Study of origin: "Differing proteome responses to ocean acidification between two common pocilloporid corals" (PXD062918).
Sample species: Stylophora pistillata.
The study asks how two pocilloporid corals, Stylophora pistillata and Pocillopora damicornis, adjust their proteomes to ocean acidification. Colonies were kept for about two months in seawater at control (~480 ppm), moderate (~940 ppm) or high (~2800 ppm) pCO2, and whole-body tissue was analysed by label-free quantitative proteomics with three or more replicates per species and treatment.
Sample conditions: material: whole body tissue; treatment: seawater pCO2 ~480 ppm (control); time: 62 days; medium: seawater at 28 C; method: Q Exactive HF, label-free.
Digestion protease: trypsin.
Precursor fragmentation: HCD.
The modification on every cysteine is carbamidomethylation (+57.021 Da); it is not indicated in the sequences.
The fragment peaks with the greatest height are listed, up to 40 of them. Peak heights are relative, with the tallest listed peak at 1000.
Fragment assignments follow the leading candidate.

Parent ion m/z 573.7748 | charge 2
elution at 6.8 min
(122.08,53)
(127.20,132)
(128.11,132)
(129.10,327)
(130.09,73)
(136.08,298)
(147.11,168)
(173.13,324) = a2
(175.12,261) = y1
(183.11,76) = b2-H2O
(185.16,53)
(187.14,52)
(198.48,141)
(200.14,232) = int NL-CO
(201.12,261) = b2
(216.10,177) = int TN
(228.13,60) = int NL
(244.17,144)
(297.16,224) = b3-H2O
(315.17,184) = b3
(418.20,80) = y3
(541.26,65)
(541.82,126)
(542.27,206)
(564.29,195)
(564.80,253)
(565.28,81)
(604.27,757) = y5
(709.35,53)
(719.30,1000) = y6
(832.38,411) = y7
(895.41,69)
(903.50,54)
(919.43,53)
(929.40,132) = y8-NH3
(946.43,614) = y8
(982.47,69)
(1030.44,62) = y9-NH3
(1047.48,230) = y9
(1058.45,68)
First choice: VTNLDGENER - confident
Bonds covered: 7 of 9; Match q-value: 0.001; Taxon: Stylophora pistillata; Observed mass: 1145.535 Da